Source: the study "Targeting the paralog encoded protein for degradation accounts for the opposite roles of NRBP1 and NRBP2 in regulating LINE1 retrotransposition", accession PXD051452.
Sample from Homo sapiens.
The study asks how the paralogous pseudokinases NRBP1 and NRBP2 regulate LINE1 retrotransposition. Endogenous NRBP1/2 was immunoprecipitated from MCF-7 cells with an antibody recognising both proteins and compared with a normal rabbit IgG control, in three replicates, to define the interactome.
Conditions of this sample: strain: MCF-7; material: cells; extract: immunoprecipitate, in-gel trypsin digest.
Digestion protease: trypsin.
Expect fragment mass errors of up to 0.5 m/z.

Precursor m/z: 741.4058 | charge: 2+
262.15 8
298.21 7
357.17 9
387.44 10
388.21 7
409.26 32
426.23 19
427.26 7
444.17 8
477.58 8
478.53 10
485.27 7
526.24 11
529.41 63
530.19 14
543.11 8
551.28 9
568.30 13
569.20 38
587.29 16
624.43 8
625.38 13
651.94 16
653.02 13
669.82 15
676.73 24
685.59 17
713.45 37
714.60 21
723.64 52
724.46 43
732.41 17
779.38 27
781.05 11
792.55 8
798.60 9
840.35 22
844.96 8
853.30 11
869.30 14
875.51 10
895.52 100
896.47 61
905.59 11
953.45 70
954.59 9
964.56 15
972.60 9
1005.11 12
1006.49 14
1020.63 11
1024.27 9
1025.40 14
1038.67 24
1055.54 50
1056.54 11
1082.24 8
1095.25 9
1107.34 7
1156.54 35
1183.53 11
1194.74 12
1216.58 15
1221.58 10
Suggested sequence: (+26.02)-EGLTC(+57.02)PVGIALTPK (60%)
Fragment assignments:
895.52  y(9)
953.45  b(9)
529.41  y(5)
896.47  y(9) isotope
1055.54  y(10)
569.20  b(5)-H2O
1156.54  y(11)
409.26  b(4)-H2O
840.35  b(8)
732.41  parent-H2O 2+
587.29  b(5)
1006.49  b(10)-H2O
625.38  y(6)-NH3
1056.54  y(10) isotope
798.60  y(8)
954.59  b(9) isotope
624.43  y(6)-H2O
298.21  a(3)